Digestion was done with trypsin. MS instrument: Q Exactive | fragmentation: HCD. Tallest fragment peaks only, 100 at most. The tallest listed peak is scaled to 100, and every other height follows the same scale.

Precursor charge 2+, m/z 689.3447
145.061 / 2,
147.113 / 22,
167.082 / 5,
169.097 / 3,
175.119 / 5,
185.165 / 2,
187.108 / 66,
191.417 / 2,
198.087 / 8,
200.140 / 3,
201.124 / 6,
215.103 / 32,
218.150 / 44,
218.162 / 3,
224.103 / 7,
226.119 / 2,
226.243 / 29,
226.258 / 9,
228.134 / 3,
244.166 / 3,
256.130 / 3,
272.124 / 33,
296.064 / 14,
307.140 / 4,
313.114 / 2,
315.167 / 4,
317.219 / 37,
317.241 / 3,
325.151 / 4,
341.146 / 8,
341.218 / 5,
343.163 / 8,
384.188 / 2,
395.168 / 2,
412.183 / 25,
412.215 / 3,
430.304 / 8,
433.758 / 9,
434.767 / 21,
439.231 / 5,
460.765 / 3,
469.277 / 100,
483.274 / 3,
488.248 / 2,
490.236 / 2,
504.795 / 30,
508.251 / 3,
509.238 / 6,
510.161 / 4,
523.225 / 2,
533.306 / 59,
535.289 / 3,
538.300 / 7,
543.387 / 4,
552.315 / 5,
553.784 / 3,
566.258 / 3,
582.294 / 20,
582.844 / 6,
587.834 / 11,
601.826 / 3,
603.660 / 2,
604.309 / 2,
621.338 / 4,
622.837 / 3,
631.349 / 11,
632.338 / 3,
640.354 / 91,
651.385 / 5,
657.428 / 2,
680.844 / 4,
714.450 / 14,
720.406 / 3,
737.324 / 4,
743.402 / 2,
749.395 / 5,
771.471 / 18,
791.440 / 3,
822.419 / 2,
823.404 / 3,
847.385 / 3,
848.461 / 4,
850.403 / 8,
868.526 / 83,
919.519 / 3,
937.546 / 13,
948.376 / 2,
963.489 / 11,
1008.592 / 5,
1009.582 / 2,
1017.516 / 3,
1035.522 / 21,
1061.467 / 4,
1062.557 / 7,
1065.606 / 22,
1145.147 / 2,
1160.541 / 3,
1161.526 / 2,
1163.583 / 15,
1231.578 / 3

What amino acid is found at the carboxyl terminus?
K, that is, lysine.

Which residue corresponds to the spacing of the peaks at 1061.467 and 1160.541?
Difference 99.074, in line with valine (V) (residue mass 99.068).

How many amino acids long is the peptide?
It has 14 residues.

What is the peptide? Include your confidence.
- DVGAS(ph)PGGNLIVAK: 0.99

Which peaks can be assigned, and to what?
147.113 y1+; 187.108 a2+; 200.140 y2-H2O+; 201.124 y2-NH3+; 215.103 b2+; 218.150 y2+; 228.134 int. NL; 272.124 b3+; 296.064 int. GAS(ph); 315.167 a4+; 317.219 y3+; 325.151 b4-H2O+; 341.218 int. NLI; 343.163 b4+; 412.183 b5-H3PO4+; 430.304 y4+; 434.767 y9++; 439.231 int. PGGNL; 469.277 y10-H3PO4++; 504.795 y11-H3PO4++; 509.238 b6-H3PO4+; 510.161 b5+; 533.306 y12-H3PO4++; 543.387 y5+; 552.315 int. PGGNLI; 553.784 y11++; 566.258 b7-H3PO4+; 582.294 y12++; 582.844 y13-H3PO4++; 640.354 prec-H3PO4++; 657.428 y6+; 714.450 y7+; 737.324 b9-H3PO4+; 771.471 y8+; 850.403 b10-H3PO4+; 868.526 y9+; 937.546 y10-H3PO4+; 948.376 b10+; 963.489 b11-H3PO4+; 1008.592 y11-H3PO4+; 1017.516 y10-H2O+; 1035.522 y10+; 1061.467 b11+; 1062.557 b12-H3PO4+; 1065.606 y12-H3PO4+; 1160.541 b12+; 1163.583 y12+; 1231.578 b13+